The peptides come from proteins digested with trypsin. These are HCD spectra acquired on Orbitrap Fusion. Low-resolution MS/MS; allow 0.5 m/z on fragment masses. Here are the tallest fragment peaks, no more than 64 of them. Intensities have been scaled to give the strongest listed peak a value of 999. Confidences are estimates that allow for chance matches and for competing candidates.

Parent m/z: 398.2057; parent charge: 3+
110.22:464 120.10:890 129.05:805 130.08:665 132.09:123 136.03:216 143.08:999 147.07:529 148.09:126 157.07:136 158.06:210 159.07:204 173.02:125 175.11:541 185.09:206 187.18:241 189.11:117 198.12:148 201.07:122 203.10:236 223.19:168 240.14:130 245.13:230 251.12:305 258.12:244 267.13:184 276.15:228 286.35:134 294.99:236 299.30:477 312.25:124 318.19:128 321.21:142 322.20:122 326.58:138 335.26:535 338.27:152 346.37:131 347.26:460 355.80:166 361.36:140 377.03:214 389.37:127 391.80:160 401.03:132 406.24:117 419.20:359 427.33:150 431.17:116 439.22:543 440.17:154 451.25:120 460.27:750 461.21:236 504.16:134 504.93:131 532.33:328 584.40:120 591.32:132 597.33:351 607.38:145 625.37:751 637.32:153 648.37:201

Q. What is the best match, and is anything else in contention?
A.
1. M(+15.99)FSTLHIAEK	99%

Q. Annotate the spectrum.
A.
110.22,imm H
120.10,imm F
129.05,y1-H2O
147.07,y1
258.12,y2-H2O
267.13,a2
276.15,y2
299.30,y5^2+
347.26,y3
355.80,y6^2+
406.24,y7^2+
460.27,y4
461.21,y4 M+1
597.33,y5

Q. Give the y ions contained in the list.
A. y1, y2, y3, y4, y5, y6 and y7.